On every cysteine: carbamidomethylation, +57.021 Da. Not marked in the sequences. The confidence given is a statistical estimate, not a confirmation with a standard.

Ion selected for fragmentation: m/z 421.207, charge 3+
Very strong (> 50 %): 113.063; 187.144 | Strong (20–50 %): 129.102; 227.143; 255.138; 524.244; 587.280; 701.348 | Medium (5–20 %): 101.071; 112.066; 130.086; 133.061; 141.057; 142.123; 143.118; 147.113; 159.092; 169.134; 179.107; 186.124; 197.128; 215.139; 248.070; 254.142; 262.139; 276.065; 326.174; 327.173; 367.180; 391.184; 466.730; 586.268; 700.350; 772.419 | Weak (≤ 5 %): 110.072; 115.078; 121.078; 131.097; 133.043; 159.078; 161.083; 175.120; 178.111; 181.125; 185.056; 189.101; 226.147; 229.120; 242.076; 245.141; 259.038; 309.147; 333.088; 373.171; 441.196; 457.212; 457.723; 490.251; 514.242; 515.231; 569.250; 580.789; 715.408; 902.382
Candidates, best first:
  TIDCGKPVEDK | 0.99
Formula: C52H88N14O20S
Share of listed intensity explained: 40%
Observed mass: 1260.599 Da
Cleavage: one end was not made by the enzyme
Residues whose order the peaks leave open: K6-P7
Peak labels:
m/z 129.102: y1-H2O
m/z 130.086: y1-NH3
m/z 133.043: imm C(cam)
m/z 147.113: y1
m/z 187.144: a2
m/z 197.128: b2-H2O
m/z 215.139: b2
m/z 262.139: y2
m/z 326.174: internal PVE
m/z 333.088: internal DCG
m/z 373.171: y3-H2O
m/z 391.184: y3
m/z 441.196: internal PVED
m/z 457.723: y8-H2O²⁺
m/z 466.730: y8²⁺
m/z 490.251: y4
m/z 515.231: y9-H2O²⁺
m/z 524.244: y9²⁺
m/z 580.789: y10²⁺
m/z 715.408: y6
m/z 772.419: y7

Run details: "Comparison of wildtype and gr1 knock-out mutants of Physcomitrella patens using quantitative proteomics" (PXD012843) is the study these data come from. Sample organism: Physcomitrium patens. Sample conditions: material: protonema; treatment: high light; time: 1 h; mixed genotypes: wild type background (plastid roGFP2 sensor line) and gr1 knockout. Proteolysis was carried out with trypsin. The spectra come from Q Exactive, and fragmentation was by HCD.